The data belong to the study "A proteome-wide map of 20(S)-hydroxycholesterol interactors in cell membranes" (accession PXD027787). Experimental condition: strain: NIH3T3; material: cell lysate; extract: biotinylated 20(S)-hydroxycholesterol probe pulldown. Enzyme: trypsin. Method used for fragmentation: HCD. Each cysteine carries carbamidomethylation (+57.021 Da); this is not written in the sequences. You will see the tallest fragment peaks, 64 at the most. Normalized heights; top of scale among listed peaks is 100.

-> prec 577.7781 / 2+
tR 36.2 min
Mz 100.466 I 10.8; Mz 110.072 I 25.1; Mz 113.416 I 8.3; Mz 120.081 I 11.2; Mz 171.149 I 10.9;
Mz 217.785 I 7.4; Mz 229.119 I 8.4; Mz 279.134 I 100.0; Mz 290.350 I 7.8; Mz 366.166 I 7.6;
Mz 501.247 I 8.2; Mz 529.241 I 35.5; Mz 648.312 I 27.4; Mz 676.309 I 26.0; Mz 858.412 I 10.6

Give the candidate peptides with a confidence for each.
VEYHFLSPY (confidence 99%)

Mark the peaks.
* 110.072 = immonium H
* 120.081 = immonium F
* 229.119 = b2+
* 279.134 = y2+
* 366.166 = y3+
* 501.247 = a4+
* 529.241 = b4+
* 648.312 = a5+
* 676.309 = b5+
* 858.412 = b7-H2O+

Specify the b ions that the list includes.
b2, b4 and b5.

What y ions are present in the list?
y2 and y3.

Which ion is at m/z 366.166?
At m/z 366.166 the ion is y3+, which denotes the last 3 residues (SPY), charge 1+.